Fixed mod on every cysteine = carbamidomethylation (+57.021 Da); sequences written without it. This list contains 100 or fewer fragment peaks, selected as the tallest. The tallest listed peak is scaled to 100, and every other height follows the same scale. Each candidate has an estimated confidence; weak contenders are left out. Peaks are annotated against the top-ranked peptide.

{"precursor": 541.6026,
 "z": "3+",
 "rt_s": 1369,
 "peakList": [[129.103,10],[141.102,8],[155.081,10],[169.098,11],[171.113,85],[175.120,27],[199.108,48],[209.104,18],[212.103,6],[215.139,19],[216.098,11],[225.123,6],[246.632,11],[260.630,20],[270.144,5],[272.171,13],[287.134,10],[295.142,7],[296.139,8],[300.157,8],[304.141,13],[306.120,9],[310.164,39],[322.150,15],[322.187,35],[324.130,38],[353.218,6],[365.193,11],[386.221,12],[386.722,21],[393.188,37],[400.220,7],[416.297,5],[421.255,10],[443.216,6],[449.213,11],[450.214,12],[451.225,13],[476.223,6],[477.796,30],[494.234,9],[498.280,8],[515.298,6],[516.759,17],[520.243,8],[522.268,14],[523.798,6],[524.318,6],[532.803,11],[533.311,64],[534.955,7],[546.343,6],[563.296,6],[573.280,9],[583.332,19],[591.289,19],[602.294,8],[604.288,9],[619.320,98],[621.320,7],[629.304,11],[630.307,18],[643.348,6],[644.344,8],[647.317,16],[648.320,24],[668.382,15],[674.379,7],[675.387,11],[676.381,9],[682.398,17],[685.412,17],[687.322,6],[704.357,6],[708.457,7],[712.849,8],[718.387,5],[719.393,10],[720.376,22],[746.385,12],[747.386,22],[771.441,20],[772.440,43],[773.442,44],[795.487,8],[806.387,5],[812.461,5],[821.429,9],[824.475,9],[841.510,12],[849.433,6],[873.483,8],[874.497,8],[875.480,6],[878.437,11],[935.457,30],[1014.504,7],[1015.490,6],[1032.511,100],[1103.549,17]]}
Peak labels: 175.120 -> y(1), 322.187 -> y(2), 451.225 -> y(3), 522.268 -> y(4), 619.320 -> y(5), 310.164 -> y(5) 2+, 878.437 -> y(8), 935.457 -> y(9), 1032.511 -> y(10), 516.759 -> y(10) 2+, 1103.549 -> y(11), 712.849 -> y(14) 2+, 199.108 -> b(2), 260.630 -> b(5) 2+, 591.289 -> b(6), 602.294 -> y(5)-NH3, 1014.504 -> y(10)-H2O, 1015.490 -> y(10)-NH3, 573.280 -> b(6)-H2O, 443.216 -> b(10)-H2O 2+, 171.113 -> a(2), 563.296 -> a(6), 141.102 -> int AP-CO, 155.081 -> int PG, 169.098 -> int AP, 209.104 -> int HA, 212.103 -> int PGG, 216.098 -> int GGT, 270.144 -> int TPA, 300.157 -> int TTP, 304.141 -> int PSH-H2O, 322.150 -> int PSH, 393.188 -> int PSHA
Call: PTPSHAPGGTTPAEFR
Estimated probability: 0.99
Alternatives: none
Modifications: none
Calculated mass: 1621.7849 Da
Mass error: +0.7 ppm
Backbone bonds with an ion: 10 of 15
Measured neutral mass: 1621.786 Da
Residues whose order the peaks leave open: P1-T2, P3-H5, G9-T11

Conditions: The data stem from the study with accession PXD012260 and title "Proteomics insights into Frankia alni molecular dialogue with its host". The material is from Frankia alni ACN14a. Experimental condition: strain: ACN14a. Enzyme used for proteolysis: trypsin. The instrument used was Q Exactive.